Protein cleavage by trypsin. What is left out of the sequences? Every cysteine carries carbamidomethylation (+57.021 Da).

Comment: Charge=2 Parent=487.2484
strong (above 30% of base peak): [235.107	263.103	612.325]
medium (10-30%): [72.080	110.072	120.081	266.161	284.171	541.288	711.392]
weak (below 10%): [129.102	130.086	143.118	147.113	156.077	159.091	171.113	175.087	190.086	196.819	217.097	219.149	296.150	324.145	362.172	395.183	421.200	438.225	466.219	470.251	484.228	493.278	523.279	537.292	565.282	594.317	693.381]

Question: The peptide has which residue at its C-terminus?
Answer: K (lysine).

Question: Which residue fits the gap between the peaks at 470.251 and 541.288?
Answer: A gap of 71.037 fits alanine (A), residue mass 71.037.

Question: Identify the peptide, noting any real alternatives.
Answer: DFVAAWHK
Probability: 99%

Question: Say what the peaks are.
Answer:
ion	m/z
y1	147.11
y2	284.17
y3	470.25
y4	541.29
y5	612.33
y6	711.39
b2	263.10
b3	362.17
y1-H2O	129.10
y1-NH3	130.09
y2-H2O	266.16
y4-H2O	523.28
a2	235.11
int. VA-CO	143.12
int. VA	171.11
int. WH-CO	296.15
int. WH	324.15
int. AWH	395.18
int. AAWH	466.22
imm(V)	72.08
imm(H)	110.07
imm(F)	120.08
imm(W)	159.09

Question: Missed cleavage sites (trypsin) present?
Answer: No missed cleavages.